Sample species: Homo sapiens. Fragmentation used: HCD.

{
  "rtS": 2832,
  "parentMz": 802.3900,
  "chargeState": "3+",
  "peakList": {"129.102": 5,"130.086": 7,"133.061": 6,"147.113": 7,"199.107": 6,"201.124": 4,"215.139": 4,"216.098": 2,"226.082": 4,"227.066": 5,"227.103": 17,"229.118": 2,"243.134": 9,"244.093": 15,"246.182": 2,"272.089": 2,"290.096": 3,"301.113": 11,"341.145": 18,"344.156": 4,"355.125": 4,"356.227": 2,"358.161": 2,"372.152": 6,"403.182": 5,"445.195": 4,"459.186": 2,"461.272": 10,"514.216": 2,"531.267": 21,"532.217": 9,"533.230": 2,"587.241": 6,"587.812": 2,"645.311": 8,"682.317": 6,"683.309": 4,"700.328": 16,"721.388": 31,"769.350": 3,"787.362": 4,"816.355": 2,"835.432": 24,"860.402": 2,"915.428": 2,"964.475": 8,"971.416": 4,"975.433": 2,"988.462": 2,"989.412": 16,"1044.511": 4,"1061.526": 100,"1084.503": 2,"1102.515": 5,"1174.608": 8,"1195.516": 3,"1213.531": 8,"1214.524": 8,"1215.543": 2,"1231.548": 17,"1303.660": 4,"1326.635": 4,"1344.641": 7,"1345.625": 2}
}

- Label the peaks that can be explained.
  147.113 [y1]; 246.182 [y2]; 461.272 [y4]; 721.388 [y6]; 835.432 [y7]; 964.475 [y8]; 1061.526 [y9]; 531.267 [y9++]; 1174.608 [y10]; 587.812 [y10++]; 1303.660 [y11]; 244.093 [b2]; 301.113 [b3]; 372.152 [b4]; 459.186 [b5]; 587.241 [b7]; 700.328 [b8]; 787.362 [b9]; 989.412 [b11]; 1102.515 [b12]; 1231.548 [b13]; 1344.641 [b14]; 129.102 [y1-H2O]; 130.086 [y1-NH3]; 356.227 [y3-H2O]; 1044.511 [y9-NH3]; 226.082 [b2-H2O]; 227.066 [b2-NH3]; 355.125 [b4-NH3]; 682.317 [b8-H2O]; 683.309 [b8-NH3]; 769.350 [b9-H2O]; 971.416 [b11-H2O]; 1084.503 [b12-H2O]; 1213.531 [b13-H2O]; 1214.524 [b13-NH3]; 1326.635 [b14-H2O]; 216.098 [a2]; 344.156 [a4]; 199.107 [internal-PE-CO]; 201.124 [internal-LS]; 215.139 [internal-LE-CO]; 227.103 [internal-PE]; 229.118 [internal-DL]; 243.134 [internal-LE]; 341.145 [internal-PEN]; 358.161 [internal-DLE]; 403.182 [internal-LSSD]; 445.195 [internal-SDLE]

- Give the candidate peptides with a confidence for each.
  #1 DQGASGALSSDLELPENPYSQVK - 99%

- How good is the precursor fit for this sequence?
  Compared with the calculated m/z (802.3871), the error amounts to +3.6 ppm.

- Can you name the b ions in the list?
  b2, b3, b4, b5, b7, b8, b9, b11, b12, b13 and b14.

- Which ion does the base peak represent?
  For m/z 1061.526, the assignment is y9: the last 9 residues (PENPYSQVK), charge 1+.

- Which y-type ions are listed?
  y1, y2, y4, y6, y7, y8, y9, y10 and y11.